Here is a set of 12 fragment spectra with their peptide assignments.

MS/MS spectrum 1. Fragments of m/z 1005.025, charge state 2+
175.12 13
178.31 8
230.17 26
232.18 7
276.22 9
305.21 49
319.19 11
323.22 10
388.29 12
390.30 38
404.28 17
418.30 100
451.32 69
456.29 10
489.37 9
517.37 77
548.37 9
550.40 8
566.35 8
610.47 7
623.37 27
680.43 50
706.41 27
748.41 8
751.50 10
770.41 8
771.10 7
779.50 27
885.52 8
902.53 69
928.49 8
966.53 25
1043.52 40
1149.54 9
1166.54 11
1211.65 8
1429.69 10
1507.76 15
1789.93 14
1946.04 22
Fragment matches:
  305.21 whole tag
  390.30 a1
  418.30 b1
  451.32 y1
  489.37 a2
  517.37 b2
  566.35 y2
  623.37 y3
  680.43 b3
  706.41 y4-CH4SO
  751.50 a4
  770.41 y4
  779.50 b4
  902.53 y6-CH4SO
  928.49 b5
  966.53 y6
  1043.52 b6
Likeliest peptide: [+304.2071]-LVYVC[+45.9877]DPVM[+15.9949]GDK[+304.2071] [good]

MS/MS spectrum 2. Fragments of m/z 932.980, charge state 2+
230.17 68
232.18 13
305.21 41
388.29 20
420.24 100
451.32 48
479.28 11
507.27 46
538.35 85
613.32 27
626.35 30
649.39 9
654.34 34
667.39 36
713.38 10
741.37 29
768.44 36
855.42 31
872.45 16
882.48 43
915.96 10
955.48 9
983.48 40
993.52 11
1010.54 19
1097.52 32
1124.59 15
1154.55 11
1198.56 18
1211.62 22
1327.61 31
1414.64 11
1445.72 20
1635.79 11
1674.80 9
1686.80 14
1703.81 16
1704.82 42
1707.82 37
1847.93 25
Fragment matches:
  305.21 whole tag
  420.24 b1
  451.32 y1
  479.28 a2
  507.27 b2
  538.35 y2
  626.35 a3
  649.39 y3-H2O
  654.34 b3
  667.39 y3
  713.38 a4
  741.37 b4
  768.44 y4
  855.42 b5
  882.48 y5
  955.48 a6
  983.48 b6
  993.52 y6-NH3
  1010.54 y6
  1097.52 b7
  1124.59 y7
  1198.56 b8
  1211.62 y8
  1327.61 b9
  1414.64 b10
  1445.72 y10
Likeliest peptide: (tmtpro)-DSFSNQNTESK(tmtpro) [firm]
Elemental formula: C66[13C]14H127N17[15N]4O29
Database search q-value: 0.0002
Order not shown by the fragments: none

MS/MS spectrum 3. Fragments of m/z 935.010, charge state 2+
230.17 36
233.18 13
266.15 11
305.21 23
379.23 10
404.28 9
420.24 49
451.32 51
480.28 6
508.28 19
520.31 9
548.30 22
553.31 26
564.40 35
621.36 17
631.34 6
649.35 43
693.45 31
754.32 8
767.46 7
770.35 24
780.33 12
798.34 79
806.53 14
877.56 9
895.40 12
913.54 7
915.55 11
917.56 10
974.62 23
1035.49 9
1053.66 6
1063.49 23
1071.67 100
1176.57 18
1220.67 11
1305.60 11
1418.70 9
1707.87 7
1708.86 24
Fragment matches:
  266.15 internal PPA
  305.21 whole tag
  379.23 internal PPAI
  420.24 b1
  451.32 y1
  508.28 internal PPAIE
  520.31 a2
  548.30 b2
  564.40 y2
  621.36 a3
  631.34 b3-H2O
  649.35 b3
  693.45 y3
  770.35 a4
  780.33 b4-H2O
  798.34 b4
  806.53 y4
  877.56 y5
  895.40 b5
  974.62 y6
  1035.49 a7
  1053.66 y7-H2O
  1063.49 b7
  1071.67 y7
  1176.57 b8
  1220.67 y8
  1305.60 b9
  1418.70 b10
Likeliest peptide: [+304.2071]-DQTC[+45.9877]PPAIELK[+304.2071] [good]

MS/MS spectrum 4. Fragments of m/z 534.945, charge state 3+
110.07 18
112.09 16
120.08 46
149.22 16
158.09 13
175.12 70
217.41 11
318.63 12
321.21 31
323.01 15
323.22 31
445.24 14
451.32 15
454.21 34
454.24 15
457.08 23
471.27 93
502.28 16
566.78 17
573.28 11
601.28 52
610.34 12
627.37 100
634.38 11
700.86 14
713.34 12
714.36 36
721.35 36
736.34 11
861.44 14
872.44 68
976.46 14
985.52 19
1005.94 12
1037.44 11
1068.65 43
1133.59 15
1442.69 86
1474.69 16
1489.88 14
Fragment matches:
  112.09 R-NH3 immonium
  120.08 F immonium
  158.09 y1-NH3
  175.12 y1
  445.24 y7++
  454.21 b1
  454.24 y4-NH3
  471.27 y4
  566.78 b6++
  573.28 a2
  601.28 b2
  610.34 y5-NH3
  627.37 y5
  714.36 b3
  861.44 b4
  872.44 y7-NH3
  976.46 b5
  985.52 y8-NH3
Likeliest peptide: [+304.2071]-C[+45.9877]FIFDRPAQR [good]

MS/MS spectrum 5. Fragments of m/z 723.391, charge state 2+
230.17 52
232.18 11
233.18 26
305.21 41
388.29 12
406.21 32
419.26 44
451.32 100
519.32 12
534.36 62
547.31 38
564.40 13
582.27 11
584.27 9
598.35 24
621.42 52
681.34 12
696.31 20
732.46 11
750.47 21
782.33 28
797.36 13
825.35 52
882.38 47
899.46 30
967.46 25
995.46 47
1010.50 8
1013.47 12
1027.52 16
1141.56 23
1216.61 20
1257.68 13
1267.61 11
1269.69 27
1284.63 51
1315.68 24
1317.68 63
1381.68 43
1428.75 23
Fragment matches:
  305.21 whole tag
  419.26 b1
  451.32 y1
  519.32 a2
  547.31 b2
  564.40 y2
  621.42 y3
  696.31 b3
  732.46 y4-H2O
  750.47 y4
  797.36 a4
  825.35 b4
  882.38 b5
  899.46 y5
  967.46 a6
  995.46 b6
  1010.50 y6-NH3
  1027.52 y6
Likeliest peptide: [+304.2071]-NQC[+45.9877]EGIK[+304.2071] [good]

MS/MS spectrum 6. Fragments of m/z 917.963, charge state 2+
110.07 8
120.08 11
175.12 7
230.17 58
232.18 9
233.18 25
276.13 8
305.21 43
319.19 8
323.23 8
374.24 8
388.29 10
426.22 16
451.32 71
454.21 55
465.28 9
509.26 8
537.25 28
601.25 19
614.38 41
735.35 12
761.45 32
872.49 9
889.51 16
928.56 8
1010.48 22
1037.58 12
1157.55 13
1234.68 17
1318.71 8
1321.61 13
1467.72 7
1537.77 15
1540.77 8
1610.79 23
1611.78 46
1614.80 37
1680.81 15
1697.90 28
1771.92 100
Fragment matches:
  120.08 F immonium
  305.21 whole tag
  426.22 a1
  451.32 y1
  454.21 b1
  537.25 b2-CH4SO
  601.25 b2
  614.38 y2
  735.35 b4-CH4SO
  761.45 y3
  872.49 y4-NH3
  889.51 y4
  1010.48 b6-CH4SO
  1234.68 y7
Likeliest peptide: [+304.2071]-C[+45.9877]M[+15.9949]PTFQFYK[+304.2071] [good]

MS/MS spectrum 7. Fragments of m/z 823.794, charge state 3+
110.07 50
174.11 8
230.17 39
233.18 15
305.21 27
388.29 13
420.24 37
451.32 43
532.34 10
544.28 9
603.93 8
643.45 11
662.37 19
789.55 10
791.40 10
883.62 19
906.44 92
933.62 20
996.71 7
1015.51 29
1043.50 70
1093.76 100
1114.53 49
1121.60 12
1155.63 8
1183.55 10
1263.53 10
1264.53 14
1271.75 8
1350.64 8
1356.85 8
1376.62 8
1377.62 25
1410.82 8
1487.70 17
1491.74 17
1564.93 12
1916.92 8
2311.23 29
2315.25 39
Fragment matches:
  110.07 H immonium
  305.21 whole tag
  420.24 b1
  451.32 y1
  603.93 y5++
  643.45 internal PIK[+304.2071]
  662.37 b3
  791.40 b4
  883.62 y2
  906.44 b5
  996.71 y3
  1015.51 a6
  1043.50 b6
  1093.76 y4
  1114.53 b7
  1263.53 b8
  1264.53 b8 iso1
  1376.62 b9
Likeliest peptide: [+304.2071]-DLEEDHAC[+45.9877]IPIK[+304.2071]K[+304.2071] [good]

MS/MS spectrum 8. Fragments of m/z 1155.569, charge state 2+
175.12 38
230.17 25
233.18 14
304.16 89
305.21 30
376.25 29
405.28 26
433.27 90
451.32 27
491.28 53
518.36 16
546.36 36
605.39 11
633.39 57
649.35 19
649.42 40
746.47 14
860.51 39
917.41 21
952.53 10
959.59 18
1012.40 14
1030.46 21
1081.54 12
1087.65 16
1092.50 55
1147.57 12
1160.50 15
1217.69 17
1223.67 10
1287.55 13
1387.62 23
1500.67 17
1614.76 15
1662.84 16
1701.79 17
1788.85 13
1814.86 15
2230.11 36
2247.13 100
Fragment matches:
  175.12 y1
  304.16 y2
  305.21 whole tag
  405.28 a1
  433.27 b1
  518.36 a2
  546.36 b2
  605.39 a3
  633.39 b3
  746.47 b4
  860.51 b5
  959.59 b6
  1030.46 y9-CH4SO
  1087.65 b7
  1287.55 y11-CH4SO
  1500.67 y13-CH4SO
Likeliest peptide: (tmtpro)-QLSLNVQESM(ox)QNAQDER [firm]
Elemental formula: C87[13C]7H157N27[15N]2O36S
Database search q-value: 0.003
Order not shown by the fragments: E8-D15

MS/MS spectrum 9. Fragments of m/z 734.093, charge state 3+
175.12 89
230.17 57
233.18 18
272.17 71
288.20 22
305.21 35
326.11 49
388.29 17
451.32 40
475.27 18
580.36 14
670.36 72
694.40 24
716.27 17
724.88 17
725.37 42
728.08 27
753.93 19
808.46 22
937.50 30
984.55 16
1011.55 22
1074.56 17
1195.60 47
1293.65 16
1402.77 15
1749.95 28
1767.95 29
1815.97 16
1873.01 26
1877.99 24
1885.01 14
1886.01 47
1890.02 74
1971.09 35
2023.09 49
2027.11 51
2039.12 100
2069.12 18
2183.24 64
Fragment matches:
  305.21 whole tag
  451.32 y1
  580.36 y2
  694.40 y3
  728.08 prec-H2O+++
  753.93 b7++
  808.46 b4
  937.50 b5
  1074.56 b6
  1749.95 b9
Likeliest peptide: (tmtpro)-ARFEEHK(tmtpro)NEK(tmtpro) [firm]
Elemental formula: C79[13C]21H161N21[15N]6O27
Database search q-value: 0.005
Order not shown by the fragments: A1-E4

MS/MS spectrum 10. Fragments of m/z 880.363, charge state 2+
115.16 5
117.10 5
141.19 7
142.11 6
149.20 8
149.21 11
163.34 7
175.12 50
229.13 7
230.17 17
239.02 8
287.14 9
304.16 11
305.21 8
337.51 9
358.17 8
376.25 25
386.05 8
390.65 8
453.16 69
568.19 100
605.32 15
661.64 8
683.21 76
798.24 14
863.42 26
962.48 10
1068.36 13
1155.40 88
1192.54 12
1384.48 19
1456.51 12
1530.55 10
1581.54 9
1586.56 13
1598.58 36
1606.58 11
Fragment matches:
  175.12 y1
  287.14 y2-NH3
  304.16 y2
  305.21 whole tag
  358.17 internal SGNV
  376.25 b1
  453.16 y3
  568.19 y4
  605.32 b4
  683.21 y5
  798.24 y6
  863.42 b7
  962.48 b8
  1155.40 y10
  1192.54 b10
  1384.48 y13
Likeliest peptide: [+304.2071]-AGGDSGNVDDDC[+45.9877]ER [good]

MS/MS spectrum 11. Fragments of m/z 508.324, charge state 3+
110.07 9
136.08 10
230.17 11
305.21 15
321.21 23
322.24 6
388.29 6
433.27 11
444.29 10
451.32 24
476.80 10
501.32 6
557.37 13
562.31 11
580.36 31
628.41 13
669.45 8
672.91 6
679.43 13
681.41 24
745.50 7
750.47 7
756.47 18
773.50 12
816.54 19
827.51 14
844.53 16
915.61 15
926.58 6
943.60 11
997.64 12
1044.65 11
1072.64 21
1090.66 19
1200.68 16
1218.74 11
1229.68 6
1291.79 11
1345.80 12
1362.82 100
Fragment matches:
  305.21 whole tag
  451.32 y1
  557.37 b2-NH3
  580.36 y2
  628.41 b3-NH3
  679.43 y3
  745.50 a4
  750.47 y4
  756.47 b4-NH3
  773.50 b4
  816.54 a5
  827.51 b5-NH3
  844.53 b5
  915.61 a6
  926.58 b6-NH3
  943.60 b6
  1044.65 a7
  1072.64 b7
Likeliest peptide: (tmtpro)-RIAQAVEK(tmtpro) [firm]
Elemental formula: C55[13C]14H121N15[15N]4O18
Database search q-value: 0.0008
Order not shown by the fragments: R1-Q4

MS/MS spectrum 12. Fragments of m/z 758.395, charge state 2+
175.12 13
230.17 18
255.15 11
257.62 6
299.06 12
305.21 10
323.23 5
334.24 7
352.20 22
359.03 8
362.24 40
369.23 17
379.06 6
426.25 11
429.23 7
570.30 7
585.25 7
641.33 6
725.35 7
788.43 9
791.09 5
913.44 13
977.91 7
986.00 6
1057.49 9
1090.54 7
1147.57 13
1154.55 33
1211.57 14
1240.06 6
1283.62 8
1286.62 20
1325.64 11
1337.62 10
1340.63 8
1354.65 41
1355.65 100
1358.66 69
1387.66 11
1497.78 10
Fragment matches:
  175.12 y1
  255.15 y2-NH3
  305.21 whole tag
  334.24 a1
  352.20 y3-NH3
  362.24 b1
  369.23 y3
  426.25 y4
  570.30 y6
  641.33 y7
  788.43 b6
  913.44 y10
  1057.49 y12
  1090.54 b10
  1147.57 b11
  1154.55 y13
Likeliest peptide: (tmtpro)-GPGSGQSAGSGPPR [firm]
Elemental formula: C56[13C]7H103N19[15N]2O22
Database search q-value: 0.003
Order not shown by the fragments: G3-S4, G5-Q6, G9-S10

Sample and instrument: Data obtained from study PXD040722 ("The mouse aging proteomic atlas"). The sample was sourced from Mus musculus. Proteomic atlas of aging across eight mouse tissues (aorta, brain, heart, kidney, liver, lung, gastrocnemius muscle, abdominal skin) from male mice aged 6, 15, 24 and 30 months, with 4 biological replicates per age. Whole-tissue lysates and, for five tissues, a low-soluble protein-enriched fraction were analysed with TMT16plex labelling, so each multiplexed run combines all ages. Protein digestion was performed with trypsin. The mass spectrometer used for acquisition was Orbitrap Fusion Lumos.